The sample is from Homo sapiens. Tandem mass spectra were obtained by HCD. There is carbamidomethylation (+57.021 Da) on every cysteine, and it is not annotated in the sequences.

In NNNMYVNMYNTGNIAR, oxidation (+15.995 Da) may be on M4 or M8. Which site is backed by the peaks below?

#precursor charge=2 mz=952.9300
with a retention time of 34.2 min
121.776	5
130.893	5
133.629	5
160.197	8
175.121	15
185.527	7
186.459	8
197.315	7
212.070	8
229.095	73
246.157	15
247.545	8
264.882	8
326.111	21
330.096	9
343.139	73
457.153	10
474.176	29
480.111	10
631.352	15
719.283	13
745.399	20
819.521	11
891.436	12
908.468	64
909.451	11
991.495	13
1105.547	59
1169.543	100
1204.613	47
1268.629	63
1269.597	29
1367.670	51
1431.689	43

Take y10 at 1169.543, y11 at 1268.629 and y12 at 1431.689: this evidence fits M8 and not M4. NNNMYVNM[Oxidation]YNTGNIAR, modified at M8.

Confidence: 0.99
Peak labels: 175.121 is y1 +R, 246.157 is y2 +A, 631.352 is y6, 745.399 is y7 +N, 908.468 is y8 +Y, 1169.543 is y10 +NM[Oxidation], 1268.629 is y11 +V, 1431.689 is y12 +Y, 229.095 is b2 +NN, 343.139 is b3 +N, 474.176 is b4 +M, 891.436 is y8-17, 1105.547 is y10-64, 1204.613 is y11-64, 212.070 is b2-17, 326.111 is b3-17, 457.153 is b4-17, 719.283 is b6-17